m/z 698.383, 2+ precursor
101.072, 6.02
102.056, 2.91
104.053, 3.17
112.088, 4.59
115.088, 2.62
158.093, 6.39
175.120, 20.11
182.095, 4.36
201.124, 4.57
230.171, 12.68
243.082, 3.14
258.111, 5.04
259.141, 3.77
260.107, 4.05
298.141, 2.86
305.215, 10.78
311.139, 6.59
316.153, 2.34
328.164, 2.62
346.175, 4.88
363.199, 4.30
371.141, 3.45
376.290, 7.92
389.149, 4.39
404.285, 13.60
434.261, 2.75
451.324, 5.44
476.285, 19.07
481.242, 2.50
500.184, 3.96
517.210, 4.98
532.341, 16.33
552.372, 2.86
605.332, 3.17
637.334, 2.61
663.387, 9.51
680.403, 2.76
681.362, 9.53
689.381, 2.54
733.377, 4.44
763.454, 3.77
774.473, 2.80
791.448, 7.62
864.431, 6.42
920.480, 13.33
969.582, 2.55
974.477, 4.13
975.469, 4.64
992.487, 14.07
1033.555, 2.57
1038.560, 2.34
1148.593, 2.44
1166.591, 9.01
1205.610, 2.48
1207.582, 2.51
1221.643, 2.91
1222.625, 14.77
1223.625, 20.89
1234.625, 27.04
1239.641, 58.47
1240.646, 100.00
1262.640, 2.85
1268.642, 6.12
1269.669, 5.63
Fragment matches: 175.120 is y1; 363.199 is y3; 476.285 is y4; 605.332 is y5; 733.377 is y6; 864.431 is y7; 992.487 is y8; 404.285 is b1; 532.341 is b2; 663.387 is b3; 791.448 is b4; 920.480 is b5; 1033.555 is b6; 1221.643 is b8; 158.093 is y1-NH3; 259.141 is y2-NH3; 346.175 is y3-NH3; 974.477 is y8-H2O; 975.469 is y8-NH3; 376.290 is a1; 763.454 is a4; 689.381 is precursor-H2O^2; 371.141 is internal MQE-H2O; 389.149 is internal MQE; 517.210 is internal QMQE; 101.072 is immonium Q; 102.056 is immonium E; 104.053 is immonium M; 112.088 is immonium R-NH3; 305.215 is cleaved tag
Shortlist: {"(tmtpro)-VQMQELSTR": 0.99}
Formula: C52[13C]7H103N15[15N]2O19S | Calculated mass: 1394.7512 Da | Bonds covered: 7 of 8 | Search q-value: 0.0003 | Protein match: Dystonin (Dst, Q91ZU6) | Protein positions: 6716-6724

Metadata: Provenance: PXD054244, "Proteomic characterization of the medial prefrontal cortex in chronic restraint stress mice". The analysed material came from Mus musculus. Sample conditions: material: medial prefrontal cortex. Proteolysis: trypsin. The mass spectrometer was Orbitrap Fusion Lumos.